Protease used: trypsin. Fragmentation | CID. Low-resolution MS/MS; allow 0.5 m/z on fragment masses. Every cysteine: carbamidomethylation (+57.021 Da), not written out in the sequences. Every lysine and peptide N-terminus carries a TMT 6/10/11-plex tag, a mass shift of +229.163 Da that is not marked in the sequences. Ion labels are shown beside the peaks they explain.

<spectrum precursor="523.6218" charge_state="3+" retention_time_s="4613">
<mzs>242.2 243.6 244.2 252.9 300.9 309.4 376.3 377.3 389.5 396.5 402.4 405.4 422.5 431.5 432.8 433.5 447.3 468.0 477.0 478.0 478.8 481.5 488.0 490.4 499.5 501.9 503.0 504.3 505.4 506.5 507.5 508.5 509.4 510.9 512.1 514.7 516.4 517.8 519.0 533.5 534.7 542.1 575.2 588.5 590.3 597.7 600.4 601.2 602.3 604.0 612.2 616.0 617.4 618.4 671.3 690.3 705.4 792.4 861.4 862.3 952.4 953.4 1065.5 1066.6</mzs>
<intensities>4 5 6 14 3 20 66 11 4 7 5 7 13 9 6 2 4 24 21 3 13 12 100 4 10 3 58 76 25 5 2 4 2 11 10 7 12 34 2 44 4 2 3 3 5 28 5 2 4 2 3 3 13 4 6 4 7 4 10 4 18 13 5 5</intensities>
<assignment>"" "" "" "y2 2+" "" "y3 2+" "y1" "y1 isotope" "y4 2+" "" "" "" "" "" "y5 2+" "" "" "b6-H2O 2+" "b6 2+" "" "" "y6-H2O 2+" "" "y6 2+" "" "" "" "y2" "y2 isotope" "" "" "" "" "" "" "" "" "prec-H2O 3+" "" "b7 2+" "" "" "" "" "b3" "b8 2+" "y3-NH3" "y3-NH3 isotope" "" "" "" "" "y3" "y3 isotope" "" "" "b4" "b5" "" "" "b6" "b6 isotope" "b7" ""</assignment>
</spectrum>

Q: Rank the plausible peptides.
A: NFVDSCLQK (0.99)

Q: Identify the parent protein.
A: Serine/threonine-protein kinase TAO1 (Taok1, Q5F2E8), residues 256 to 264; the same sequence is also encoded elsewhere (other genes: 1).